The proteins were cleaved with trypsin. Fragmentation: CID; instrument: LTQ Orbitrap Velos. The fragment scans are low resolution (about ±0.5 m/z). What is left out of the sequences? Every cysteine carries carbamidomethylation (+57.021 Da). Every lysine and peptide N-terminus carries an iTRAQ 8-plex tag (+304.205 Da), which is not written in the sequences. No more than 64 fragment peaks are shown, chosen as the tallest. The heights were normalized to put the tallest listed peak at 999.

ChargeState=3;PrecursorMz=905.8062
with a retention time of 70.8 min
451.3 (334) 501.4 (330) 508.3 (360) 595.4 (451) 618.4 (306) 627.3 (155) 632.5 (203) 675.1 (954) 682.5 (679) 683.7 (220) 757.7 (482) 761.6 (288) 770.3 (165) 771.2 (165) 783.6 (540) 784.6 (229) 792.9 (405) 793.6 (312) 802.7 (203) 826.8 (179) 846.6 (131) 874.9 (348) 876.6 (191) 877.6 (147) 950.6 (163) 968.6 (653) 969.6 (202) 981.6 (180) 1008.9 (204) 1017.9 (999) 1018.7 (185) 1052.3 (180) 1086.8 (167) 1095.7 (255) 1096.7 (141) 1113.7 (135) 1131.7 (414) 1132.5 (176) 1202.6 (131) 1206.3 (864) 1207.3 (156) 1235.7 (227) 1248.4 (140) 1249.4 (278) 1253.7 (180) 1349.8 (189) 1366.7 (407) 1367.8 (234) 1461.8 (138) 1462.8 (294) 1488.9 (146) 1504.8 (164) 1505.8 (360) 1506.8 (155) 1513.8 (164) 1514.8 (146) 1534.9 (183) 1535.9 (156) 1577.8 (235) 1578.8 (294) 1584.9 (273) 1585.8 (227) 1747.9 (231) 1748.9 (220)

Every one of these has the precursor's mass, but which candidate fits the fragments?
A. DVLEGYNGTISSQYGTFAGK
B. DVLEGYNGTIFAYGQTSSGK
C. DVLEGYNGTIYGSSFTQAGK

Answer B: DVLEGYNGTIFAYGQTSSGK. The number of matched b and y ions is 11 for A, 20 for B and 11 for C.

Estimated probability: 0.99
Ions assigned: y1 (451.3), b2-18 (501.4), y2 (508.3), y3 (595.4), b3 (632.5), b10-18(2+) or y10(2+) (675.1), y4 (682.5), b11(2+) (757.7), b4 (761.6), y5 (783.6), y5 isotope (784.6), b12(2+) (792.9), b13(2+) (874.9), y7-18 (950.6), y7 (968.6), y7 isotope (969.6), b6 (981.6), b16(2+) (1017.9), b17-18(2+) (1052.3), b18-18(2+) or b7 (1095.7), y8-18 (1113.7), y8 (1131.7), y8 isotope (1132.5), y9 (1202.6), b9-18 (1235.7), b9 (1253.7), y10 (1349.8), b10 (1366.7), b10 isotope (1367.8), y11 (1462.8), b11 (1513.8), b11 isotope (1514.8), b12 (1584.9), b12 isotope (1585.8), b13 (1747.9), b13 isotope (1748.9)